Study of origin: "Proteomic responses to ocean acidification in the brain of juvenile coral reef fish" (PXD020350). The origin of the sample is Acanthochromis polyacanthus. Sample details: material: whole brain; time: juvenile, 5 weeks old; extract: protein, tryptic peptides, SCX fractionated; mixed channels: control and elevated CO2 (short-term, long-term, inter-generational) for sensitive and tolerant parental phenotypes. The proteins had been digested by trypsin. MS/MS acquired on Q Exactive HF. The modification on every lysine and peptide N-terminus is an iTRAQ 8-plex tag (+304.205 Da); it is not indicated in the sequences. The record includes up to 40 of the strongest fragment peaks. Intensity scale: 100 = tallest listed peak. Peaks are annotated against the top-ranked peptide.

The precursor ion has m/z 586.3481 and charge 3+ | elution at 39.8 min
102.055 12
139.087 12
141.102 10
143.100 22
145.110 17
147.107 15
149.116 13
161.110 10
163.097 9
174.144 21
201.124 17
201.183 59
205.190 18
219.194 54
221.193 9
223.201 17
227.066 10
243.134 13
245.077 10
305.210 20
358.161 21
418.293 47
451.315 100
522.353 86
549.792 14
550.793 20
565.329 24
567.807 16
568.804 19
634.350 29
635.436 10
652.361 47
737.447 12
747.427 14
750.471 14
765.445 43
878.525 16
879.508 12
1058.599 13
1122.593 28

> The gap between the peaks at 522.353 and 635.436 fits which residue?
The gap is 113.083, which matches leucine or isoleucine (L/I), residue mass 113.084.

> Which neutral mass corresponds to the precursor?
1756.022 Da. Working: subtract the proton mass 1.00728 from the m/z, then multiply by 3.

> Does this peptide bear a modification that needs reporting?
Yes. Mods: oxidation on M2.

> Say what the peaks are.
y1 +K (451.315), y2 +A (522.353), y3 +L (635.436), y5 +ED (879.508), b1 +L (418.293), b2 +M[Oxidation] (565.329), b3 +S (652.361), b4 +L (765.445), b5 +L (878.525), b7 +ED (1122.593), b3-H2O (634.350), b4-H2O (747.427), b7-CH4SO (1058.599), a4 (737.447), internal SL (201.124), internal ED-H2O (227.066), internal LE (243.134), internal ED (245.077), internal LED (358.161), Imm-E (102.055), cleaved tag (305.210)

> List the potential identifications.
LM[Oxidation]SLLEDLAK
P(correct): 0.99
Other contenders: none close

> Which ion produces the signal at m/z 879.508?
m/z 879.508 is due to y5, that is, the last 5 residues (EDLAK), charge 1+.

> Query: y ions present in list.
y1, y2, y3 and y5.

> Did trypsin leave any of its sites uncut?
Count: 0.

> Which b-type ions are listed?
b1, b2, b3, b4, b5 and b7.